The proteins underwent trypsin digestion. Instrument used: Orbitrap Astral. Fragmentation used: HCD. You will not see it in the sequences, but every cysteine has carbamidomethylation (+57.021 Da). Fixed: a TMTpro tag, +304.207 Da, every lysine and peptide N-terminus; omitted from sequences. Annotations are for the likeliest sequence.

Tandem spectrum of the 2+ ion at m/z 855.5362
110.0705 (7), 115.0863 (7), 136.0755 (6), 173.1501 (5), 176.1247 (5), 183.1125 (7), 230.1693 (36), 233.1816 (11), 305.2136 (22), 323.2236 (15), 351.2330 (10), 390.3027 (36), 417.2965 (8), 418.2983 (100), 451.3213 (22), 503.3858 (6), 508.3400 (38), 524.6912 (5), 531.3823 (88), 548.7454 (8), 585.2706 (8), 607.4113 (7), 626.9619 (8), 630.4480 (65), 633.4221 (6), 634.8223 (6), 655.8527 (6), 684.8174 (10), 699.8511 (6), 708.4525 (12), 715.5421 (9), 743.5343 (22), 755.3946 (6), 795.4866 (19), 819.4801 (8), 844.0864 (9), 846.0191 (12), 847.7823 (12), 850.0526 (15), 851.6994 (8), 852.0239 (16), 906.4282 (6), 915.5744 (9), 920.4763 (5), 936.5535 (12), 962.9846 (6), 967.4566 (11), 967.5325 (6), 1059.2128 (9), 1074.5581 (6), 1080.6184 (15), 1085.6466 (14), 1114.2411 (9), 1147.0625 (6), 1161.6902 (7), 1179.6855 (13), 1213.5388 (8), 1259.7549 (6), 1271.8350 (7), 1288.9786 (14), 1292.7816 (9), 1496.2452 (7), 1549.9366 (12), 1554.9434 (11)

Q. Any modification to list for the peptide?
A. No modification to report.

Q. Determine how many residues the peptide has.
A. It has 11 residues.

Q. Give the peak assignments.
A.
451.3213  y(1)
508.3400  y(2)
607.4113  y(3)
708.4525  y(4)
795.4866  y(5)
967.5325  y(7)
1080.6184  y(8)
1179.6855  y(9)
1292.7816  y(10)
418.2983  b(1)
531.3823  b(2)
630.4480  b(3)
743.5343  b(4)
915.5744  b(6)
1259.7549  b(10)
1161.6902  y(9)-H2O
1085.6466  b(8)-H2O
390.3027  a(1)
503.3858  a(2)
715.5421  a(4)
305.2136  intact tag

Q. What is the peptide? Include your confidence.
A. LIVIGDSTVGK
Match confidence: firm, 99%
Could also be: nothing close

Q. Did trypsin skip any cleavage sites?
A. No missed sites.

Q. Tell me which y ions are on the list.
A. y1, y2, y3, y4, y5, y7, y8, y9 and y10.